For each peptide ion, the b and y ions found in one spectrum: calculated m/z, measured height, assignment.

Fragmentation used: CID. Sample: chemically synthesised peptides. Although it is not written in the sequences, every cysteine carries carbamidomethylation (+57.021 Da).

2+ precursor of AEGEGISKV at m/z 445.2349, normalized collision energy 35
  {118.086, 1} y1
  {201.087, 35} b2
  {246.181, 7} y2
  {252.163, 1} y5++
  {258.108, 4} b3
  {316.684, 1} y6++
  {333.213, 26} y3
  {345.195, 2} y7++
  {386.695, 37} b8++
  {387.151, 37} b4
  {409.716, 4} y8++
  {503.319, 31} y5
  {557.257, 23} b6
  {632.361, 5} y6
  {644.289, 10} b7
  {689.383, 100} y7
  {772.384, 29} b8
  {818.425, 2} y8

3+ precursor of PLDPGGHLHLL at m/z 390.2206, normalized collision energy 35
  {132.102, 1} y1
  {211.144, 3} b2
  {245.186, 4} y2
  {248.168, 1} y4++
  {316.698, 1} y5++
  {326.171, 60} b3
  {337.666, 3} b7++
  {345.208, 1} y6++
  {373.719, 1} y7++
  {382.245, 2} y3
  {394.208, 1} b8++
  {422.245, 100} y8++
  {462.738, 24} b9++
  {479.759, 12} y9++
  {480.245, 12} b5
  {495.329, 2} y4
  {519.280, 13} b10++
  {536.301, 3} y10++
  {537.267, 2} b6
  {632.388, 1} y5
  {674.326, 1} b7
  {689.409, 1} y6
  {746.431, 1} y7
  {787.410, 1} b8
  {843.484, 1} y8
  {924.469, 1} b9
  {958.510, 1} y9

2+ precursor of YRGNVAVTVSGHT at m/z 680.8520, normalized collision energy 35
  {257.124, 6} y2
  {301.151, 1} y6++
  {314.146, 3} y3
  {320.172, 3} b2
  {331.174, 1} b6++
  {377.193, 1} b3
  {380.709, 1} b7++
  {386.203, 1} y8++
  {401.178, 15} y4
  {431.233, 2} b8++
  {491.236, 2} b4
  {500.246, 8} y5
  {521.270, 1} y11++
  {524.283, 1} b10++
  {552.793, 1} b11++
  {590.305, 11} b5
  {599.320, 3} y12++
  {601.294, 27} y6
  {621.323, 100} b12++
  {661.342, 8} b6
  {700.362, 5} y7
  {760.410, 50} b7
  {771.400, 9} y8
  {861.458, 13} b8
  {870.468, 2} y9
  {960.526, 41} b9
  {984.511, 1} y10
  {1041.532, 6} y11
  {1047.558, 21} b10
  {1104.580, 50} b11
  {1197.633, 1} y12
  {1241.639, 1} b12

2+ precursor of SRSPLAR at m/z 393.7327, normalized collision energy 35
  {175.119, 54} y1
  {228.650, 9} y4++
  {244.140, 20} b2
  {246.156, 9} y2
  {271.158, 1} b5++
  {272.166, 7} y5++
  {306.677, 4} b6++
  {331.172, 15} b3
  {350.217, 6} y6++
  {359.240, 7} y3
  {428.225, 2} b4
  {456.293, 49} y4
  {541.309, 38} b5
  {543.325, 100} y5
  {612.346, 82} b6
  {699.426, 1} y6

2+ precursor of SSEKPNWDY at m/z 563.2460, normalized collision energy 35
  {175.071, 7} b2
  {182.081, 32} y1
  {265.134, 1} b5++
  {297.108, 44} y2
  {304.114, 6} b3
  {322.156, 1} b6++
  {415.196, 6} b7++
  {432.209, 25} b4
  {472.709, 100} b8++
  {476.214, 4} y7++
  {483.187, 8} y3
  {519.730, 7} y8++
  {529.262, 3} b5
  {597.230, 1} y4
  {643.305, 14} b6
  {694.283, 32} y5
  {822.378, 17} y6
  {829.384, 62} b7
  {944.411, 99} b8
  {951.421, 20} y7
  {1038.453, 1} y8

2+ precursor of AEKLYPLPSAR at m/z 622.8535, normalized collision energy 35
  {201.087, 1} b2
  {246.156, 1} y2
  {272.166, 1} y5++
  {320.692, 1} y6++
  {329.182, 7} b3
  {333.188, 1} y3
  {402.224, 1} y7++
  {430.241, 8} y4
  {442.266, 34} b4
  {458.766, 2} y8++
  {522.814, 33} y9++
  {535.798, 1} b10++
  {543.325, 2} y5
  {587.335, 6} y10++
  {605.329, 60} b5
  {640.378, 100} y6
  {702.382, 1} b6
  {803.441, 74} y7
  {815.466, 5} b7
  {912.519, 1} b8
  {916.525, 33} y8
  {999.551, 1} b9
  {1044.620, 2} y9
  {1070.588, 1} b10